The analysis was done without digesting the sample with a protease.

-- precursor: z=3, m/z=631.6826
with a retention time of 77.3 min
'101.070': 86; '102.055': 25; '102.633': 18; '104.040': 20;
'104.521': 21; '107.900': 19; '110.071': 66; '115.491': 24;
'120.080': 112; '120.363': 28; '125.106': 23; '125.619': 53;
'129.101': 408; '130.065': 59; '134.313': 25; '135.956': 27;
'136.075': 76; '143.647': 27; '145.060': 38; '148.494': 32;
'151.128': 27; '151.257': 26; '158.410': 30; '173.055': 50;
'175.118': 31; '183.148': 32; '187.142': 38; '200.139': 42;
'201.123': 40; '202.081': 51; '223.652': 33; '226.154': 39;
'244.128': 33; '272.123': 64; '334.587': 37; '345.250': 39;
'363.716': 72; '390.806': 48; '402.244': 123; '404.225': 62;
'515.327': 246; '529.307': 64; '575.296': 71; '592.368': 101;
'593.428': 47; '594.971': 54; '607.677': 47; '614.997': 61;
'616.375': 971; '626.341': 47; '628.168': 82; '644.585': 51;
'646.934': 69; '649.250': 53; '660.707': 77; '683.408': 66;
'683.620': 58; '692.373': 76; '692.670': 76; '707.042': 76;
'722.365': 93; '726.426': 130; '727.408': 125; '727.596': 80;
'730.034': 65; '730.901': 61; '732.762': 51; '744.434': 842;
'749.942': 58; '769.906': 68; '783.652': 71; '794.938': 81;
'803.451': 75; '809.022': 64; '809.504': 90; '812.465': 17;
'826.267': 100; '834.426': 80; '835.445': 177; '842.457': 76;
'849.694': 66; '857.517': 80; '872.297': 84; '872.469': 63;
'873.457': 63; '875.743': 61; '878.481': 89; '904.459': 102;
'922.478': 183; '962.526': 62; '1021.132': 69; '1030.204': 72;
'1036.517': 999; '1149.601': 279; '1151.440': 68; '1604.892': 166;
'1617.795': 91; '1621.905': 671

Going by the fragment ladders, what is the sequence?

The precursor ion (m/z 631.6826, charge 3+) has a neutral mass of 1892.026 Da.

For the y series, read from the C-terminus and start from water plus a proton (19.018):
y1 175.118: +156.100 = R
y3 402.244: +227.126 = perhaps A + R, or L/I + N, or Q + V (order unknown)
y4 515.327: +113.083 = L/I
y5 616.375: +101.048 = T
y6 744.434: +128.059 = Q
y7 857.517: +113.083 = L/I
y? 1621.905: +764.388 = residues left unassigned
Gap from the last y ion to MH+: 271.13 = perhaps D + R (order unknown)

b ladder, read from the N-terminal end, beginning with a proton (1.007):
b2 173.055: +172.048 = perhaps D + G (order unknown)
b3 272.123: +99.068 = V
b5 575.296: +303.173 = perhaps F + R (order unknown)
b6 722.365: +147.069 = F
b7 835.445: +113.080 = L/I
b8 922.478: +87.033 = S
b9 1036.517: +114.039 = N
b10 1149.601: +113.084 = L/I

That gives [172.048 Da]V[303.173 Da]FLSNLQTL[227.126 Da]R; these steps do not settle the rest. Read L as L or I.

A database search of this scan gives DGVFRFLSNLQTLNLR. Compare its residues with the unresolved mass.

172.048 = DG (calculated 172.048)
303.173 = FR (calculated 303.170)
227.126 = NL (calculated 227.127)
Its calculated mass is 1892.027 Da, and the precursor gives 1892.026.

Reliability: very strong, 99%
Assigned peaks: imm. Q (101.07) | imm. F (120.08) | a2 (145.06) | b2 (173.06) | y1 (175.12) | internal LS (201.12) | internal SN (202.08) | a3 (244.13) | b3 (272.12) | y6-H2O++ (363.72) | y3 (402.24) | y4 (515.33) | b5 (575.30) | y5 (616.38) | b6 (722.37) | y6-H2O (726.43) | y6-NH3 (727.41) | y6 (744.43) | b7 (835.45) | y7 (857.52) | b8-H2O (904.46) | b8 (922.48) | b9 (1036.52) | b10 (1149.60) | y13-NH3 (1604.89) | y13 (1621.91)